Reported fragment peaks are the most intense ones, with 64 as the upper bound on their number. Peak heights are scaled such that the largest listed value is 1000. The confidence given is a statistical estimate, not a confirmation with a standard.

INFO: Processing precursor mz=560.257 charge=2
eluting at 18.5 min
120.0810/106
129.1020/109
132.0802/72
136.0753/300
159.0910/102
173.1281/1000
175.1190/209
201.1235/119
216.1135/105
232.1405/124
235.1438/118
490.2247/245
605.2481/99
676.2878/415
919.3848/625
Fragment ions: 175.1190 = y1; 232.1405 = y2; 490.2247 = y4; 605.2481 = y5; 676.2878 = y6; 919.3848 = y8; 201.1235 = b2; 173.1281 = a2; 159.0910 = immonium W
Sequences that fit:
- SIGWADEEGR | 99%
Modifications: none
Formula: C47H70N14O18
Calculated monoisotopic mass: 1118.4993 Da
Intensity explained: 78%
Bond coverage: 6 of 9
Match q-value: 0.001
Measured neutral mass: 1118.499 Da
Stretches of unproven order: S1-I2, G3-W4

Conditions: Proteins were cut into peptides with trypsin. MS/MS acquired on Q Exactive.